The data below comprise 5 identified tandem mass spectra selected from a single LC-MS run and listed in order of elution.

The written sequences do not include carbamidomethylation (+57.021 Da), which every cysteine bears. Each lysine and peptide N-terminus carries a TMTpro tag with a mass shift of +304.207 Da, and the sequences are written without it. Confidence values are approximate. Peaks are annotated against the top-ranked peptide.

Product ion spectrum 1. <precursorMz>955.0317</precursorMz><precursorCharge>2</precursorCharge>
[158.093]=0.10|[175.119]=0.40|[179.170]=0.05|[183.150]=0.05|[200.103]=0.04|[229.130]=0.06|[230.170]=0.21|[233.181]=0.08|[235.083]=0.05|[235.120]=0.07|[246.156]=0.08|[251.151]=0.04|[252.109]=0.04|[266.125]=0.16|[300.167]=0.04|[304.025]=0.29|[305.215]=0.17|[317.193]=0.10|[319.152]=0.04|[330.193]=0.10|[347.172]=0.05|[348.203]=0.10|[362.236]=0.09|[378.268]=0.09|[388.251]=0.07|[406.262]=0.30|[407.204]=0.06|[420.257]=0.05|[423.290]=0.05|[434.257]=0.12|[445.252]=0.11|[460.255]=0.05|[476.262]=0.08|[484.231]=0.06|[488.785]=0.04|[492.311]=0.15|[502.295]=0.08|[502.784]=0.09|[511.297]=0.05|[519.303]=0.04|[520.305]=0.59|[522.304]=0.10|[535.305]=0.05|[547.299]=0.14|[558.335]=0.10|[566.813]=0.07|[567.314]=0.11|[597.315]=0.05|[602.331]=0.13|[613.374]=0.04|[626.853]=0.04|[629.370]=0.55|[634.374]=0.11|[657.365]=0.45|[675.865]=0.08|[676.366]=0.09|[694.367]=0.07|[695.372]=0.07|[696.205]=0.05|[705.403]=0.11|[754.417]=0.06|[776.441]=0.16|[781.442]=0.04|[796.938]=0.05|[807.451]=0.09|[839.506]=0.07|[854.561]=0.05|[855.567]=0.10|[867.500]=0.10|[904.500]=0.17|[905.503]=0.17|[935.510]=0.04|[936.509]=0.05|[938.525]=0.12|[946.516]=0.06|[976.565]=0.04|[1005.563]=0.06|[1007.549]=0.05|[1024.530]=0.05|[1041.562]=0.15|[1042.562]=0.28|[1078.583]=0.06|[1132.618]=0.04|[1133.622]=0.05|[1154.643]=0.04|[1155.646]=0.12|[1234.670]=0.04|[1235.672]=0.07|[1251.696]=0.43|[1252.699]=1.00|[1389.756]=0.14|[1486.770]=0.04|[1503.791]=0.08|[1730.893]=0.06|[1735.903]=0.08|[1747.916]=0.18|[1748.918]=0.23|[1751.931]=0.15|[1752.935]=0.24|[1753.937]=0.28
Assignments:
* 175.119 = y1
* 246.156 = y2
* 317.193 = y3
* 445.252 = y4
* 558.335 = y5
* 705.403 = y6
* 776.441 = y7
* 904.500 = y8
* 1041.562 = y9
* 1154.643 = y10
* 1251.696 = y11
* 406.262 = b1
* 520.305 = b2
* 657.365 = b3
* 754.417 = b4
* 867.500 = b5
* 1132.618 = b7
* 566.813 = b7^2
* 602.331 = b8^2
* 675.865 = b9^2
* 158.093 = y1-NH3
* 229.130 = y2-NH3
* 300.167 = y3-NH3
* 1024.530 = y9-NH3
* 1234.670 = y11-NH3
* 502.295 = b2-H2O
* 378.268 = a1
* 492.311 = a2
* 629.370 = a3
* 839.506 = a5
* 347.172 = QAF internal
* 348.203 = HPL internal
* 460.255 = QAFL internal
* 476.262 = PLHQ internal
* 484.231 = HQAF internal
* 547.299 = PLHQA internal
* 694.367 = PLHQAF internal
* 305.215 = whole tag
* 567.314 = b7^2 iso1
* 676.366 = b9^2 iso1
* 695.372 = PLHQAF internal iso1
* 905.503 = y8 iso1
* 1042.562 = y9 iso1
* 1133.622 = b7 iso1
* 1155.646 = y10 iso1
* 1235.672 = y11-NH3 iso1
* 1252.699 = y11 iso1
Best hit: TNHPLHQAFLQAAR with an M+1 precursor
ID confidence: 99%
Theoretical neutral mass: 1907.0451 Da
Bond coverage: 13 of 13
Precursor neutral mass: 1908.049 Da (M+1 peak)
Order not shown by the fragments: none

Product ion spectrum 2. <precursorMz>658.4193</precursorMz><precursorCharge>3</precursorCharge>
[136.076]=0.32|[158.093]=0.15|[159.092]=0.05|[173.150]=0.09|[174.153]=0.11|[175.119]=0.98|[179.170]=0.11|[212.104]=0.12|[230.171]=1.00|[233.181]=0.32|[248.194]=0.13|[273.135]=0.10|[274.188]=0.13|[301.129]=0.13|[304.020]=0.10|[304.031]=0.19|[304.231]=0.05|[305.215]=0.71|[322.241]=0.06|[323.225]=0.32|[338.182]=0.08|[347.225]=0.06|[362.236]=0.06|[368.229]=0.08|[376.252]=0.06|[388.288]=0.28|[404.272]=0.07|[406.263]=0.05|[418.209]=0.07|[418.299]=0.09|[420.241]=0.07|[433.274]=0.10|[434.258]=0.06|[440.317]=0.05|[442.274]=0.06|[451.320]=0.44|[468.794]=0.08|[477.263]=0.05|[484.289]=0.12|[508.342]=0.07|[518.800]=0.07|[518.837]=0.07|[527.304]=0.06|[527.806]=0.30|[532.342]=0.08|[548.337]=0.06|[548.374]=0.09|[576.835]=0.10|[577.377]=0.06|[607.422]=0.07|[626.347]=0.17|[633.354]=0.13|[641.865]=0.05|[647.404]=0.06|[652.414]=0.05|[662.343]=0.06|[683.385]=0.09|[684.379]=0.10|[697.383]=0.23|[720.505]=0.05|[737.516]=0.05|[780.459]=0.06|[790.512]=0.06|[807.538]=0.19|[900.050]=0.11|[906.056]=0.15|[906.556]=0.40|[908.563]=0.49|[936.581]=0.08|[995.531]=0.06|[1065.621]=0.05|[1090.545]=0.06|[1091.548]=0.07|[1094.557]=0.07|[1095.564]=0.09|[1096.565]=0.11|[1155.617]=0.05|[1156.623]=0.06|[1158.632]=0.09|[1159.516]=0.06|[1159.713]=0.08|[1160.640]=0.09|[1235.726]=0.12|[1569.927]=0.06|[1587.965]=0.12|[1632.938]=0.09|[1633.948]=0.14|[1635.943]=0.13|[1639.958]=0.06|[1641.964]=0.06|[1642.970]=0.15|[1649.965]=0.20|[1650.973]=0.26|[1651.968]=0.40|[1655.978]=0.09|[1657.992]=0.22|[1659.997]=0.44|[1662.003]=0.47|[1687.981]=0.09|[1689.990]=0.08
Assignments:
* 175.119 = y1
* 607.422 = y2
* 720.505 = y3
* 807.538 = y4
* 404.272 = y4^2
* 936.581 = y5
* 468.794 = y5^2
* 1065.621 = y6
* 1235.726 = y8
* 737.516 = b1
* 518.837 = b4^2
* 158.093 = y1-NH3
* 790.512 = y4-NH3
* 652.414 = p-NH3^3
* 305.215 = whole tag
Best hit: KGIEESLKR with an M+1 precursor
ID confidence: 90%
Theoretical neutral mass: 1971.2298 Da
Bond coverage: 7 of 8
Protein match: Hydroxyacyl-coenzyme A dehydrogenase, mitochondrial (Hadh, Q9WVK7)
Species: Rattus norvegicus
Precursor neutral mass: 1972.236 Da (M+1 peak)
Order not shown by the fragments: G2-I3

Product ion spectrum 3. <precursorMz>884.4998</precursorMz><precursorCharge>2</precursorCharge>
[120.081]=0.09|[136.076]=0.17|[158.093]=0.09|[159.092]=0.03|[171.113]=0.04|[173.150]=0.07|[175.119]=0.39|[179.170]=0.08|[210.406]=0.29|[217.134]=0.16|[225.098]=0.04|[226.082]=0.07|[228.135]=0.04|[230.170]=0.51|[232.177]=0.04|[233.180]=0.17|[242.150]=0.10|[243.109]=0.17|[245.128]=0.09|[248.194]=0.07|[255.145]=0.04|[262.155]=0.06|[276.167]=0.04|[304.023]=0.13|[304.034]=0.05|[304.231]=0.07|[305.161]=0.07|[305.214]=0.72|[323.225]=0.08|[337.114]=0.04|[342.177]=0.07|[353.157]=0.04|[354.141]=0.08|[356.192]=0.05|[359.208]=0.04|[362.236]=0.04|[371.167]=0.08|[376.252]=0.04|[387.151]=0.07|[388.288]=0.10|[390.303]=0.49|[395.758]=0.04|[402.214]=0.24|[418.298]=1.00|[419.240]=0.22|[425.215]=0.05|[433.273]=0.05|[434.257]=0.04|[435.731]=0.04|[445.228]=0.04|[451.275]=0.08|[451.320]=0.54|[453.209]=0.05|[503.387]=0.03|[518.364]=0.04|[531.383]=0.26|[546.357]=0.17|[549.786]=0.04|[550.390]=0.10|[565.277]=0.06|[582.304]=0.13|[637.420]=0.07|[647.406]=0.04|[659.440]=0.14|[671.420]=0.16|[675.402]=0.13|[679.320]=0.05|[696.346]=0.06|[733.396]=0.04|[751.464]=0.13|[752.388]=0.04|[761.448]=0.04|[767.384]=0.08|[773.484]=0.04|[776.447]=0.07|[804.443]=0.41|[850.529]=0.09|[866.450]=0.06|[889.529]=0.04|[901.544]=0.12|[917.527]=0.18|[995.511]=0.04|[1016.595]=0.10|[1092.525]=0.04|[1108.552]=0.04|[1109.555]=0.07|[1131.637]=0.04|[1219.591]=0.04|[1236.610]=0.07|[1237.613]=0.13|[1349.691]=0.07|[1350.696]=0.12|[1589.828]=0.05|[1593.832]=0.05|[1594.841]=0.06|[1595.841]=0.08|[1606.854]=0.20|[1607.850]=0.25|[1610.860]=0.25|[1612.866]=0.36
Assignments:
* 175.119 = y1
* 419.240 = y3
* 582.304 = y4
* 696.346 = y5
* 767.384 = y6
* 866.450 = y7
* 1108.552 = y9
* 1236.610 = y10
* 1349.691 = y11
* 418.298 = b1
* 531.383 = b2
* 659.440 = b3
* 773.484 = b4
* 901.544 = b5
* 158.093 = y1-NH3
* 305.161 = y2-NH3
* 402.214 = y3-NH3
* 565.277 = y4-NH3
* 679.320 = y5-NH3
* 425.215 = y7-NH3^2
* 1219.591 = y10-NH3
* 390.303 = a1
* 503.387 = a2
* 342.177 = NQV internal
* 356.192 = IQN internal
* 371.167 = QNQ internal
* 120.081 = imm(F)
* 136.076 = imm(Y)
* 305.214 = whole tag
* 1109.555 = y9 iso1
* 1237.613 = y10 iso1
* 1350.696 = y11 iso1
Best hit: LIQNQVANYPFR with an M+1 precursor
ID confidence: 99%
Theoretical neutral mass: 1765.9800 Da
Bond coverage: 10 of 11
Precursor neutral mass: 1766.985 Da (M+1 peak)
Order not shown by the fragments: P10-F11

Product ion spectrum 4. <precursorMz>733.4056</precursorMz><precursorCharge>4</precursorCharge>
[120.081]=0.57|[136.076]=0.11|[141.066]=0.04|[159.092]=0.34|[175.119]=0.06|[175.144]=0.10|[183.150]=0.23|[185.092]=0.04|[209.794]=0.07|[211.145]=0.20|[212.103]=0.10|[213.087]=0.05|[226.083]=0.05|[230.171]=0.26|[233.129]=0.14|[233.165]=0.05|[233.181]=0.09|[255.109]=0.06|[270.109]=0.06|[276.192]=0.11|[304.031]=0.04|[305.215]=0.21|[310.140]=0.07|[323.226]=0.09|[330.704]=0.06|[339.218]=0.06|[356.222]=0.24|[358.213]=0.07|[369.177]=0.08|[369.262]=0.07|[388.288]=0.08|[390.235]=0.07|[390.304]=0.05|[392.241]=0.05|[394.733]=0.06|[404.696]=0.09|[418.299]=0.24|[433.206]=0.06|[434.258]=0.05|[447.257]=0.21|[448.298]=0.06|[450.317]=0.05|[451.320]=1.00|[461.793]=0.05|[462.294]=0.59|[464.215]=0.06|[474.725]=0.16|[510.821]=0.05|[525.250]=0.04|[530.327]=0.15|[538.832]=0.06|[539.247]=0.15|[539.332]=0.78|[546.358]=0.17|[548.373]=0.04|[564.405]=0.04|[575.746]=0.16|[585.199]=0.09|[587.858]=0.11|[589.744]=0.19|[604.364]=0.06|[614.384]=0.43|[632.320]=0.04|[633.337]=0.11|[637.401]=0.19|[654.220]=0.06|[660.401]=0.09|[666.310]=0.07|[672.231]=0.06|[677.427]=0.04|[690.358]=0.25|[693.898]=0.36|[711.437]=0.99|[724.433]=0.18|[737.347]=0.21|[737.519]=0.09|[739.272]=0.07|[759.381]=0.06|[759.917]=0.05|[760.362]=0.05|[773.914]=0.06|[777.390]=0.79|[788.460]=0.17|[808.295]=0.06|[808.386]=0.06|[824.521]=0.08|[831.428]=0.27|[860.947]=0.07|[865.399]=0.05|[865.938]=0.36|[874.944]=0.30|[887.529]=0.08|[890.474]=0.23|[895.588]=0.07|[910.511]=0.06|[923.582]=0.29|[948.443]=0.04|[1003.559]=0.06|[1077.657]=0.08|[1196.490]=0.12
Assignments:
* 451.320 = y1
* 614.384 = y2
* 711.437 = y3
* 356.222 = y3^2
* 824.521 = y4
* 737.519 = b1
* 369.262 = b1^2
* 923.582 = b3
* 462.294 = b3^2
* 510.821 = b4^2
* 1077.657 = b5
* 539.332 = b5^2
* 587.858 = b6^2
* 693.898 = b8^2
* 773.914 = b9^2
* 831.428 = b10^2
* 874.944 = b11^2
* 530.327 = b5-H2O^2
* 865.938 = b11-H2O^2
* 895.588 = a3
* 183.150 = PL-CO internal
* 185.092 = SP internal
* 211.145 = PL internal
* 213.087 = PD internal
* 310.140 = PPD internal
* 358.213 = PLF internal
* 464.215 = PGPPD internal
* 585.199 = PPDCD internal
* 672.231 = PPDCDS internal
* 120.081 = imm(F)
* 136.076 = imm(Y)
* 305.215 = whole tag
Best hit: KGEPGPPDCDSPLFLPYK with an M+1 precursor
ID confidence: 99%
Theoretical neutral mass: 2928.5877 Da
Bond coverage: 13 of 17
Protein match: Ribosome-binding protein 1 (Rrbp1, F1M853)
Species: Rattus norvegicus
Precursor neutral mass: 2929.593 Da (M+1 peak)
Order not shown by the fragments: G2-E3, P7-D8, P12-F14

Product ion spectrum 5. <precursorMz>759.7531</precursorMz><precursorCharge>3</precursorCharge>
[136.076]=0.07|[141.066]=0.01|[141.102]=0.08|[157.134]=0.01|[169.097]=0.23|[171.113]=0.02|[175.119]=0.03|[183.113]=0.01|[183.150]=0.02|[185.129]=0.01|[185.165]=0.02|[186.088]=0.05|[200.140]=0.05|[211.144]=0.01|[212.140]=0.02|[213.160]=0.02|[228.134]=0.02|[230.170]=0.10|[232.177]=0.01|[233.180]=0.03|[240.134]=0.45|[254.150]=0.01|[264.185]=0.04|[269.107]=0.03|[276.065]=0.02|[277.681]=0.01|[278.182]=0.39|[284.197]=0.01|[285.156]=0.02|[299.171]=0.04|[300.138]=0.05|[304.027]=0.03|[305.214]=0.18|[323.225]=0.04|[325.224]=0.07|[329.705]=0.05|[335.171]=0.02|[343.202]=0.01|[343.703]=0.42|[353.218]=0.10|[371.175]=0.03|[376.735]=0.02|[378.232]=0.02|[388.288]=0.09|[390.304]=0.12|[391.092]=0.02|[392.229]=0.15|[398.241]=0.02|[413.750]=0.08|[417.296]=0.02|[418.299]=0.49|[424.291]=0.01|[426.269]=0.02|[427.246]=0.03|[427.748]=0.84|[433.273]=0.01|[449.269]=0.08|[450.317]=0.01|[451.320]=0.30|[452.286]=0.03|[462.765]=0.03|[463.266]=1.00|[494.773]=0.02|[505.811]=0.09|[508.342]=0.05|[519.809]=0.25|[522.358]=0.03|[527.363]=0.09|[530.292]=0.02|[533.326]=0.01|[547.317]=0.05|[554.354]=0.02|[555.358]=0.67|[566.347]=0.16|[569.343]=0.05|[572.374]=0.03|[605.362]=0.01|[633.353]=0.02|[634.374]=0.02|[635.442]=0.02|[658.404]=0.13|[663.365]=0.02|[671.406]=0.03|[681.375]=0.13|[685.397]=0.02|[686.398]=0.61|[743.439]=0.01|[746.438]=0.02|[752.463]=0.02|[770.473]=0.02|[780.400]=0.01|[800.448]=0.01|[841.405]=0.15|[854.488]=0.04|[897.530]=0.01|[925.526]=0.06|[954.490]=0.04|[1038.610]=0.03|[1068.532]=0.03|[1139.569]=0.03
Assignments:
* 451.320 = y1
* 566.347 = y2
* 681.375 = y3
* 841.405 = y4
* 954.490 = y5
* 1068.532 = y6
* 1139.569 = y7
* 418.299 = b1
* 555.358 = b2
* 278.182 = b2^2
* 686.398 = b3
* 343.703 = b3^2
* 392.229 = b4^2
* 854.488 = b5
* 427.748 = b5^2
* 925.526 = b6
* 463.266 = b6^2
* 1038.610 = b7
* 519.809 = b7^2
* 569.343 = b8^2
* 663.365 = y3-H2O
* 390.304 = a1
* 527.363 = a2
* 658.404 = a3
* 897.530 = a6
* 141.102 = PA-CO internal
* 157.134 = AL-CO internal
* 169.097 = PA internal
* 171.113 = VA internal
* 185.129 = AL internal
* 185.165 = LV-CO internal
* 186.088 = AN internal
* 200.140 = NL-CO internal
* 213.160 = LV internal
* 228.134 = NL internal
* 240.134 = PAA internal
* 269.107 = HM internal
* 276.065 = CD internal
* 284.197 = ALV internal
* 285.156 = VAN internal
* 299.171 = ANL internal
* 300.138 = MPA internal
* 353.218 = PAAL internal
* 371.175 = MPAA internal
* 391.092 = CDD internal
* 398.241 = LVAN internal
* 452.286 = PAALV internal
* 305.214 = whole tag
Best hit: IHMPAALVANLCDDK with an M+1 precursor
ID confidence: 99%
Theoretical neutral mass: 2275.2314 Da
Bond coverage: 14 of 14
Protein match: Choline dehydrogenase, mitochondrial (Chdh, Q6UPE0)
Species: Rattus norvegicus
Precursor neutral mass: 2276.237 Da (M+1 peak)
Order not shown by the fragments: none

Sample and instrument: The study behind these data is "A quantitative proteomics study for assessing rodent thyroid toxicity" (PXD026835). Sample: Rattus norvegicus. Proteins were cut into peptides with trypsin. How were the spectra acquired? On Q Exactive HF, using HCD.